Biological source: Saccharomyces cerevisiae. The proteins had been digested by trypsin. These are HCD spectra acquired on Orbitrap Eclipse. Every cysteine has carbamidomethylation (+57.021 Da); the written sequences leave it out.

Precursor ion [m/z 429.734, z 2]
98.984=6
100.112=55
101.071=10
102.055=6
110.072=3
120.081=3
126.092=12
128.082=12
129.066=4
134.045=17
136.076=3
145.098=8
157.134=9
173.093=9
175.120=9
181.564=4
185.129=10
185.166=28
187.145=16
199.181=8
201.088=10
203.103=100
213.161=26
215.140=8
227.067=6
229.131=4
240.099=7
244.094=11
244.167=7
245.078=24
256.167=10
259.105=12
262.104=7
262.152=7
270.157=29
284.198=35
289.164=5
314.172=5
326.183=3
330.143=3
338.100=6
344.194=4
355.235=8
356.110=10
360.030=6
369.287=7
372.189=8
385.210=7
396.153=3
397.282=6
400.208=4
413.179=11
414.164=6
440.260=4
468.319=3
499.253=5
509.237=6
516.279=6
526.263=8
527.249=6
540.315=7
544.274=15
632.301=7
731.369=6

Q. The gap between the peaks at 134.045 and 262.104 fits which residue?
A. The distance between the peaks is 128.059, which fits the residue mass of glutamine (Q), 128.059.

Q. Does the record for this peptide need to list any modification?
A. None to report.

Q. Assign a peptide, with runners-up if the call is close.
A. LVAIAEQD (confidence 99%)

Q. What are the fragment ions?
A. 284.198 is b3, 185.166 is a2, 213.161 is b2, 245.078 is y2-NH3, 134.045 is y1, 244.094 is y2-H2O, 256.167 is int AIA, 101.071 is immonium Q, 355.235 is int VAIA, 262.104 is y2, 385.210 is int AIAE, 369.287 is a4, 397.282 is b4, 102.055 is immonium E, 314.172 is int IAE, 468.319 is b5

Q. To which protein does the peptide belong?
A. Proteasome subunit alpha type-1 (SCL1, P21243), residues 245 to 252.

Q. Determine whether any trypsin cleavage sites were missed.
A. Missed sites: 0.

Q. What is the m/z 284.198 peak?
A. Ion: b3. m/z: 284.198. Corresponds to the first 3 residues (LVA), charge 1+.